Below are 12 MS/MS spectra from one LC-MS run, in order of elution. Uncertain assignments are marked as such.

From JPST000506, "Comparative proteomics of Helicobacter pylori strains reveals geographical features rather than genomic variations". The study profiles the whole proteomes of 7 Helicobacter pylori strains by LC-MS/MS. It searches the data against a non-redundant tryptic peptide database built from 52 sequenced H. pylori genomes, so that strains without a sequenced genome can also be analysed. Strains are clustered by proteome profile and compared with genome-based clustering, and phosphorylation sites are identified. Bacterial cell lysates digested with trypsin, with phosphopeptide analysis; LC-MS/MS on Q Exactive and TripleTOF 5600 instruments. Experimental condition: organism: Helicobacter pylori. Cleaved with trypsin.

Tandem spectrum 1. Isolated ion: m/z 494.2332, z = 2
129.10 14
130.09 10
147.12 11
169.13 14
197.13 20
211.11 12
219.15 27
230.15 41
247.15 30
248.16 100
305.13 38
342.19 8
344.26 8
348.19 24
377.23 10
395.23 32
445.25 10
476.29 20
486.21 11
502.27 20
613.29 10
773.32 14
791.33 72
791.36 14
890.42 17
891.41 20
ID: PVC(+57.02)EGPGGSK (0.99)
Fragment matches: 129.10 (y1-18), 130.09 (y1-17), 147.12 (y1), 169.13 (a2), 197.13 (b2), 348.19 (y4), 445.25 (y5), 486.21 (b4), 502.27 (y6), 890.42 (y9)

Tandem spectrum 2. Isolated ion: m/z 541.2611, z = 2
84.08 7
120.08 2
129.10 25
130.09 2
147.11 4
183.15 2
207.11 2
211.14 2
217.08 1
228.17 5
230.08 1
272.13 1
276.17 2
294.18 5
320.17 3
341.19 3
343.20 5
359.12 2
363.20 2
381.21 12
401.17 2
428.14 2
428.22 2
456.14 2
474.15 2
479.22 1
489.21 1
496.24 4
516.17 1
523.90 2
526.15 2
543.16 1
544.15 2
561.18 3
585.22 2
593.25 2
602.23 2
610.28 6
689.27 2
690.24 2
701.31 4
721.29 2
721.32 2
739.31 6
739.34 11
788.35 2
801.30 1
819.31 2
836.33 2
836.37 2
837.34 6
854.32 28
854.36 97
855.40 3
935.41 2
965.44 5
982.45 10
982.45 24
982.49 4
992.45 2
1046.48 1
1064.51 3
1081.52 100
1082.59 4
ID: (+57.02)-GDESTQIFK (0.35)
Fragment matches: 120.08 (imm F), 129.10 (y1-18), 130.09 (y1-17), 147.11 (y1), 230.08 (b2), 294.18 (y2), 359.12 (b3), 428.14 (b4-18), 788.35 (b7), 935.41 (b8), 1081.52 (prec)

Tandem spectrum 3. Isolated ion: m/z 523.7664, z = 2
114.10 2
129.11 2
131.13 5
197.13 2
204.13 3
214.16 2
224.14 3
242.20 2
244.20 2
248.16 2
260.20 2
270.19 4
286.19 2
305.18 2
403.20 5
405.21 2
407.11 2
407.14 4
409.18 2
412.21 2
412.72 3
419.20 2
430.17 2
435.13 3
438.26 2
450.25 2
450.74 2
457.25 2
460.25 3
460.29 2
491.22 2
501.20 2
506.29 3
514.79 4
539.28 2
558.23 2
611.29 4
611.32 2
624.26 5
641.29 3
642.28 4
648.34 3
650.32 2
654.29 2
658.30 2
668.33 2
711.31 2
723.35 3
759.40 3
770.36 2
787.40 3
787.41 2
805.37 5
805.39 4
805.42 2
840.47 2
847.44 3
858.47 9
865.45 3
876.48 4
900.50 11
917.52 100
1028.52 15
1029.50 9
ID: no peptide assigned

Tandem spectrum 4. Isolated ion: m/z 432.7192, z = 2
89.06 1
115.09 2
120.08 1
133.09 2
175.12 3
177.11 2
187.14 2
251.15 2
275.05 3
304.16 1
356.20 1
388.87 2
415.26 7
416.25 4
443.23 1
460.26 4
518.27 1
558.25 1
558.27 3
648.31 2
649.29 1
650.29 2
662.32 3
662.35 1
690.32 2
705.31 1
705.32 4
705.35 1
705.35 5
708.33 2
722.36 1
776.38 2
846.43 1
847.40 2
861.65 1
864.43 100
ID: AAFDRER (0.65)
Fragment matches: 115.09 (a2), 120.08 (imm F), 175.12 (y1), 304.16 (y2), 443.23 (y3-17), 460.26 (y3), 558.27 (y4-17), 690.32 (b6), 705.32 (y5-17), 722.36 (y5), 776.38 (y6-17), 864.43 (prec)

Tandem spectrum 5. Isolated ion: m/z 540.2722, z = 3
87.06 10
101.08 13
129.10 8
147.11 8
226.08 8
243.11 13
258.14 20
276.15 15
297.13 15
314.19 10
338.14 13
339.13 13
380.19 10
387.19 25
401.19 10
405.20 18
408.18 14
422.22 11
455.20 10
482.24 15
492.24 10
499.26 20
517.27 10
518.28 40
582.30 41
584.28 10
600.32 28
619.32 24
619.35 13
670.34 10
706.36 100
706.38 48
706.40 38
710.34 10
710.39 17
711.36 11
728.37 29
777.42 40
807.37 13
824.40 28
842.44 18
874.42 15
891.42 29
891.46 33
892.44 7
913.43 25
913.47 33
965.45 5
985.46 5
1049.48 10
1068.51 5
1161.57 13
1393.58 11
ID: KANQGTQNASTLEEK (0.75)
Fragment matches: 87.06 (imm N), 129.10 (y1-18), 147.11 (y1), 258.14 (y2-18), 276.15 (y2), 380.19 (y7-18^2+), 387.19 (y3-18), 405.20 (y3), 482.24 (b5-17), 492.24 (b10-17^2+), 499.26 (b5), 518.28 (y4), 582.30 (b6-18), 600.32 (b6), 619.32 (y5), 706.36 (y6), 710.34 (y13^2+), 728.37 (b7), 824.40 (b8-18), 874.42 (y8-17), 891.46 (y8), 913.43 (b9)

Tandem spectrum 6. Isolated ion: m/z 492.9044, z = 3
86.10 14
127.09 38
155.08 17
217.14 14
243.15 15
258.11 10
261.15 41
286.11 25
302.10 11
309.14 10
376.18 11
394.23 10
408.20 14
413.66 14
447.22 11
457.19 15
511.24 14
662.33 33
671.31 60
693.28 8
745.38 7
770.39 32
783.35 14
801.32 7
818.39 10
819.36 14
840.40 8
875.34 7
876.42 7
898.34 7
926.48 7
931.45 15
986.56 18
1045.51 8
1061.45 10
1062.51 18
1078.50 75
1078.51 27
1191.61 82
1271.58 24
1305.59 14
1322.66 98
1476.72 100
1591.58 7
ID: GPMIGNHVSHAN(+0.98)NK (0.95)
Fragment matches: 155.08 (b2), 261.15 (y2), 376.18 (y3), 408.20 (int(GNHV)), 447.22 (y4), 511.24 (y9^2+), 671.31 (y6), 770.39 (y7), 876.42 (b9-17), 1078.51 (y10), 1305.59 (y12-17)

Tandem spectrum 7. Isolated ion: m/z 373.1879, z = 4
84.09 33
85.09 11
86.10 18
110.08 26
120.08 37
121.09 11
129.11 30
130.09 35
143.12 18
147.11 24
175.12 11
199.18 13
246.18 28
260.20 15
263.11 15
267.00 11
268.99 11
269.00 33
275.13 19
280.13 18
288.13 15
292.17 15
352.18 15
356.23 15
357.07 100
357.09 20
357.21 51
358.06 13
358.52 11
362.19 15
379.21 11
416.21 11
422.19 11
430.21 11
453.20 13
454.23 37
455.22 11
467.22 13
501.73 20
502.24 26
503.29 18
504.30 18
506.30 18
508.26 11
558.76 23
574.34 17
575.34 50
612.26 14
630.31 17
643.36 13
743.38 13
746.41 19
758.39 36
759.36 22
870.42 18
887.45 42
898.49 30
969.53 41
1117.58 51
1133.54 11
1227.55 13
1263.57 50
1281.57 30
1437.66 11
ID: KYTIHDEN(+0.98)NQVK (0.55) or KYTIHDENN(+0.98)QVK (0.35)
Localization is not certain.
Fragment matches, taking the likeliest candidate: 86.10 (imm L/I), 130.09 (y1-17), 147.11 (y1), 246.18 (y2), 275.13 (b2-17), 292.17 (b2), 357.21 (y3-17), 501.73 (b8^2+), 506.30 (b4), 558.76 (b9^2+), 643.36 (b5), 758.39 (b6), 870.42 (b7-17), 887.45 (b7), 1227.55 (b10-17)

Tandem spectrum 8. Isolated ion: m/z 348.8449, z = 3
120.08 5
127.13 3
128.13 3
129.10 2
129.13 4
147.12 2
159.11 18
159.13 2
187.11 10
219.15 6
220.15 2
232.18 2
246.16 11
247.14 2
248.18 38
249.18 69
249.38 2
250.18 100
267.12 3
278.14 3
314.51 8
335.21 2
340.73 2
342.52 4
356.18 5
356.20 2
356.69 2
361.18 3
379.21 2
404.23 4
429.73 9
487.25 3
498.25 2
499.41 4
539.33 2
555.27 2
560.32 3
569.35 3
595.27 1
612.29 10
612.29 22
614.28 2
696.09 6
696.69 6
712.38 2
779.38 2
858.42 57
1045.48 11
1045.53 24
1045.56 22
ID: SVFVGH(+57.02)DAR (0.75)
Fragment matches: 120.08 (imm F), 159.11 (a2), 187.11 (b2), 246.16 (y2), 356.18 (y6^2+), 361.18 (y3), 555.27 (y4), 595.27 (y5-17), 612.29 (y5), 858.42 (y7)

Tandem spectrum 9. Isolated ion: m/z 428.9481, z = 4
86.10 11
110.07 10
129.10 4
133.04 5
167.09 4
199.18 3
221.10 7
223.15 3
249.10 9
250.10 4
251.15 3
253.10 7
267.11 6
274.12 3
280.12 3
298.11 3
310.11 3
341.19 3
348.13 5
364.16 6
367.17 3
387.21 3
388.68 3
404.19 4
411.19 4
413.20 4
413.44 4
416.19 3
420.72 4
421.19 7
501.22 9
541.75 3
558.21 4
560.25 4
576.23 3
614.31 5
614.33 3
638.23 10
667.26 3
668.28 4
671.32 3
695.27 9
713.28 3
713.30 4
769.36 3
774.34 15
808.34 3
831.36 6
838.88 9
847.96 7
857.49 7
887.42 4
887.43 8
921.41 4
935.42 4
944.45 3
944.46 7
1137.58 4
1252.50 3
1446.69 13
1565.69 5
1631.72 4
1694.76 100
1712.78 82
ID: EHH(+57.02)DHIIC(+57.02)LHC(+57.02)GK (0.50) or EHHDH(+57.02)IIC(+57.02)LHC(+57.02)GK (0.10) or EHHD(+57.02)HIIC(+57.02)LHC(+57.02)GK (0.10)
Localization is not certain.
Fragment matches, taking the likeliest candidate: 110.07 (imm H), 129.10 (y1-18), 133.04 (imm C(cam)), 249.10 (b2-18), 267.11 (b2), 348.13 (b5-18^2+), 364.16 (y3), 387.21 (int(IIC(+57.02))), 501.22 (y4), 558.21 (b4-18), 560.25 (int(H(+57.02)DHI)), 614.31 (y5), 695.27 (b5-18), 713.28 (b5), 774.34 (y6), 808.34 (b6-18), 887.42 (y7), 1137.58 (y9), 1446.69 (y11), 1565.69 (y12-18), 1712.78 (prec)

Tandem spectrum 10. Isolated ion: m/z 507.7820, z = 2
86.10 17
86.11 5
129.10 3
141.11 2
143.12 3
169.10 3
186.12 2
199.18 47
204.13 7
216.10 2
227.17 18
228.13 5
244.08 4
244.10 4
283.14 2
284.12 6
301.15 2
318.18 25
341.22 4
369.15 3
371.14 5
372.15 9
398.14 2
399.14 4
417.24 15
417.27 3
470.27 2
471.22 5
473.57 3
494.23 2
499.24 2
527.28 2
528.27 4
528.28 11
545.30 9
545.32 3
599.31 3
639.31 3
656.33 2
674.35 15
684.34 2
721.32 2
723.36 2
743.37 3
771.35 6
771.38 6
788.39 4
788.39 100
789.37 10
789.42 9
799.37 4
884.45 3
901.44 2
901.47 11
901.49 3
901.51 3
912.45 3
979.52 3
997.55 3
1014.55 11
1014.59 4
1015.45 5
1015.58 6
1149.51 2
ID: no reliable match

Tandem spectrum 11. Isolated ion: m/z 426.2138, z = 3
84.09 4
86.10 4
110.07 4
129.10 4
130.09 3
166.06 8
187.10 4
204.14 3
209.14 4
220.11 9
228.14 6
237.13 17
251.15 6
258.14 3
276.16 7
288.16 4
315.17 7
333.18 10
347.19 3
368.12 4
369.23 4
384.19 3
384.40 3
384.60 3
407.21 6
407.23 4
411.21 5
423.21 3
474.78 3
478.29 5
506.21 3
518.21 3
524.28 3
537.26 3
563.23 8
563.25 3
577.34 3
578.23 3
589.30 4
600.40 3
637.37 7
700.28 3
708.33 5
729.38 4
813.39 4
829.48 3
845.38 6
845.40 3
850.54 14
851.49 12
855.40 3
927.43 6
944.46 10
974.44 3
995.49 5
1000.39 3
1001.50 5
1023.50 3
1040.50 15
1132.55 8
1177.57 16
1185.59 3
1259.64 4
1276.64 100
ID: unassigned

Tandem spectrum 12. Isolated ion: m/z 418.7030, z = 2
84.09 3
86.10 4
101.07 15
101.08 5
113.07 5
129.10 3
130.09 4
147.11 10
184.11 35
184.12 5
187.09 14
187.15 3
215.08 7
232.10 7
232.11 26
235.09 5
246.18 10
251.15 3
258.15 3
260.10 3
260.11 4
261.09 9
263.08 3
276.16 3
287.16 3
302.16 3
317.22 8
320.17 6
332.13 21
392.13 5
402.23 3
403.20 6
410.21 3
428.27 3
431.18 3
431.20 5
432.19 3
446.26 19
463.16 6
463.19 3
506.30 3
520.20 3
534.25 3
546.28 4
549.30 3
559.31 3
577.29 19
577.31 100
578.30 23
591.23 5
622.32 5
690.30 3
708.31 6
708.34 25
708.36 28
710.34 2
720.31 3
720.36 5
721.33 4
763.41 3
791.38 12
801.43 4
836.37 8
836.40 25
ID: (+57.02)-AMMEAVK (0.85)
Fragment matches: 101.07 (a1), 129.10 (y1-18), 130.09 (y1-17), 147.11 (y1), 232.11 (a2), 246.18 (y2), 260.11 (b2), 317.22 (y3), 392.13 (int(MME)), 431.20 (int(MEAV)), 446.26 (y4), 520.20 (b4), 577.31 (y5), 591.23 (b5), 690.30 (b6), 708.34 (y6)